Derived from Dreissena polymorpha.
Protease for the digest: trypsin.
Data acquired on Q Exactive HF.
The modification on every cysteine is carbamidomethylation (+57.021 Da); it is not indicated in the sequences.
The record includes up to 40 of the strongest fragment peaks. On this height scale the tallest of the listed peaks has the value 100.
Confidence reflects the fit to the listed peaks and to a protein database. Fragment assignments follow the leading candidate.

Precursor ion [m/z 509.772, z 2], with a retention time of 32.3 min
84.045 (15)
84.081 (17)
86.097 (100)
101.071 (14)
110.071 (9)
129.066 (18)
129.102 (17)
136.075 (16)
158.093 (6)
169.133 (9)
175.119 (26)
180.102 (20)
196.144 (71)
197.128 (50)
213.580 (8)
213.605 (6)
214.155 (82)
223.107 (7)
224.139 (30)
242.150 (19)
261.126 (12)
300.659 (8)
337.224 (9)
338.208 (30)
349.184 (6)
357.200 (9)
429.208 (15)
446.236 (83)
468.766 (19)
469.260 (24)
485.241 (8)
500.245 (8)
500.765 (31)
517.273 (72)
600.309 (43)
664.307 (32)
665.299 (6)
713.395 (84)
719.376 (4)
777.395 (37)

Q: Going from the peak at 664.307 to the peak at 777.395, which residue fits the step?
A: The match is leucine or isoleucine (L/I): gap 113.088, residue mass 113.084.

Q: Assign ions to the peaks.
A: 175.119 y1+ | 349.184 y3+ | 446.236 y4+ | 517.273 y5+ | 664.307 y6+ | 777.395 y7+ | 242.150 b2+ | 158.093 y1-NH3+ | 429.208 y4-NH3+ | 500.245 y5-NH3+ | 600.309 y6-CH4SO+ | 713.395 y7-CH4SO+ | 224.139 b2-H2O+ | 337.224 b3-H2O+ | 338.208 b3-NH3+ | 485.241 b4-NH3+ | 101.071 a1+ | 214.155 a2+ | 500.765 p-H2O++ | 261.126 int LM(+15.99) | 84.045 immonium Q-NH3 | 86.097 immonium L/I

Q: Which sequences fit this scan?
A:
1. QILM(+15.99)APSSR	high